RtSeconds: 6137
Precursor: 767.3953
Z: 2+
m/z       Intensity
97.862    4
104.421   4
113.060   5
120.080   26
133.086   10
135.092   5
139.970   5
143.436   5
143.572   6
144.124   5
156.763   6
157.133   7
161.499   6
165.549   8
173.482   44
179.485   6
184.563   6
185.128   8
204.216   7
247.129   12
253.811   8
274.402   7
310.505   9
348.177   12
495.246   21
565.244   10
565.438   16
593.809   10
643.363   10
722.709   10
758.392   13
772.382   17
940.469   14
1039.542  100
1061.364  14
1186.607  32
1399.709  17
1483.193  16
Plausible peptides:
1. ALLGNSTDPAVFTDL | fairly confident, 90%
Mods: none | Error: +2.5 ppm | Share of listed intensity explained: 50% | Bonds covered: 6 of 14 | Protein: Transcription factor p65 (RELA, Q04206) | Protein positions: 452-466 | Measured neutral mass: 1532.776 Da | Order not fixed by the main ion series: A1-L2, L3-D8, P9-A10, D14-L15
Fragment matches: immonium F = 120.080 | a2 = 157.133 | b2 = 185.128 | y2 = 247.129 | y3 = 348.177 | y4 = 495.246 | precursor-H2O²⁺ = 758.392 | b8 = 772.382 | b10 = 940.469 | b11 = 1039.542 | b12 = 1186.607

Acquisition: Sample species: Homo sapiens. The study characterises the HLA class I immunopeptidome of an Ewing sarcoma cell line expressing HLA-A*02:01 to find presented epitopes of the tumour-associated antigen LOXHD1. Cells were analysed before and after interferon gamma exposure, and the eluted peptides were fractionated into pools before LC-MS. Conditions of this sample: run type: fraction series; strain: SK-N-MC expressing HLA-A*02:01; material: cells; health: Ewing sarcoma; treatment: untreated; extract: HLA class I peptides (bb7.2 immunoprecipitation); fraction: 4. Sample preparation did not include digestion with a protease. Note that the instrument was Orbitrap Fusion.